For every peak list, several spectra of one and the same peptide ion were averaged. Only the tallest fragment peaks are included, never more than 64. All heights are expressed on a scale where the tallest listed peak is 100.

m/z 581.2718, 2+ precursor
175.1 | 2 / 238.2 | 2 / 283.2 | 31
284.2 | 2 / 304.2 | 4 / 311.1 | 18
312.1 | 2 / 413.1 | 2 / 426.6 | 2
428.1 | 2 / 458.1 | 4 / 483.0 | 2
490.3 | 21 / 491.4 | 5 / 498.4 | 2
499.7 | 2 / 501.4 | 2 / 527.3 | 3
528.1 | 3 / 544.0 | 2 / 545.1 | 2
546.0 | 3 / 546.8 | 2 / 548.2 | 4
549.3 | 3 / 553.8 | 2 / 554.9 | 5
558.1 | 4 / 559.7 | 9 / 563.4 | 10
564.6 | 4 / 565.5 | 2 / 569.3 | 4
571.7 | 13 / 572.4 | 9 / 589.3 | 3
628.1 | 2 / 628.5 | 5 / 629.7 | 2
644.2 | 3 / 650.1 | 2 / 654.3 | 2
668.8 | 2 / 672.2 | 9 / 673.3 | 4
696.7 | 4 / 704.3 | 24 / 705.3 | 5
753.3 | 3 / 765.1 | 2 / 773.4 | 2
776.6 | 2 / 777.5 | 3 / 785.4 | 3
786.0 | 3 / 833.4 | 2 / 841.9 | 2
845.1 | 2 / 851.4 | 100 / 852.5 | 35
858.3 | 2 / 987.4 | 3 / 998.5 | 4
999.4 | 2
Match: YFFDVWER (very high)
Elemental formula: C58H72N12O14 | Intensity explained: 67% | From protein: Probable folylpolyglutamate synthase (met7, O74742) | Residues: 146-153 | Order not shown by the fragments: none
Fragment matches: y6+ (851.4); y6+ M+1 (852.5); a2+ (283.2); y5+ (704.3); y3+ (490.3); b2+ (311.1); b5+ (672.2); prec-H2O++ (572.4); y5+ M+1 (705.3); y3+ M+1 (491.4); y7+ (998.5); y2+ (304.2); b3+ (458.1); b5+ M+1 (673.3); y4+ (589.3); b7+ (987.4); b6+ (858.3); y7++ (499.7); y7+ M+1 (999.4)

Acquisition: The specimen is from Schizosaccharomyces pombe. Method used for fragmentation: CID. Expect fragment mass errors of up to 0.5 m/z.